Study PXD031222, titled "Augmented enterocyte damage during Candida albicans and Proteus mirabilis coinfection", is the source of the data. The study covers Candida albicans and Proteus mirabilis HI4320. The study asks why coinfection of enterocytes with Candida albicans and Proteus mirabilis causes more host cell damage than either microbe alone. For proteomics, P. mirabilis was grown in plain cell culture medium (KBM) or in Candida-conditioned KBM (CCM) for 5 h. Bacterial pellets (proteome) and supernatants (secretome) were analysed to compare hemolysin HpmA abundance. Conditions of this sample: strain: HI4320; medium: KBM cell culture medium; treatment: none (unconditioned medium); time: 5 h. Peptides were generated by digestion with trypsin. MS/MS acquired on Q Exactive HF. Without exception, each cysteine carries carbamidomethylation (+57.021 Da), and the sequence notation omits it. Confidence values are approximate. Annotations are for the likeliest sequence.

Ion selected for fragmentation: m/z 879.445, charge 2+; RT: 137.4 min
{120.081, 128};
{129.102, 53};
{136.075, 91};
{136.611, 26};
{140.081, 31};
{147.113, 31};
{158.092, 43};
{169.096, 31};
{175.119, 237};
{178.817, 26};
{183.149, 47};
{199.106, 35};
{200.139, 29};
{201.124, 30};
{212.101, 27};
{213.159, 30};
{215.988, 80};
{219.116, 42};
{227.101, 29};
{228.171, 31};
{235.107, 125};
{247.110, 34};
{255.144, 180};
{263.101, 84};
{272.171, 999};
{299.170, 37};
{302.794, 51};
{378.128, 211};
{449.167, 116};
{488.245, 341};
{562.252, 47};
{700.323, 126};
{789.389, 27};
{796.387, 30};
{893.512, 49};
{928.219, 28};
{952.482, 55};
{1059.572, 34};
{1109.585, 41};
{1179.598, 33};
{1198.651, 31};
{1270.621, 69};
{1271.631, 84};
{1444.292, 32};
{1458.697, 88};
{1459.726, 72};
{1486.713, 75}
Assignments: 175.119: y1, 272.171: y2, 488.245: y4, 700.323: y6, 263.101: b2, 378.128: b3, 449.167: b4, 562.252: b5, 1486.713: b13, 158.092: y1-NH3, 255.144: y2-NH3, 952.482: y8-NH3, 1179.598: y10-NH3, 235.107: a2, 199.106: EP-CO internal, 227.101: EP internal, 299.170: ALN internal, 120.081: F immonium
What it could be:
* DFDALNILRPDSEPR - 0.99
Mods: none
Elemental formula: C76H120N22O26
Intensity explained: 69%
Bond coverage: 8 of 14
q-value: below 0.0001
Protein: Cysteine--tRNA ligase (cysS, B4F1M6)
Location: 99-113
Organism: Proteus mirabilis
Neutral mass: 1756.875 Da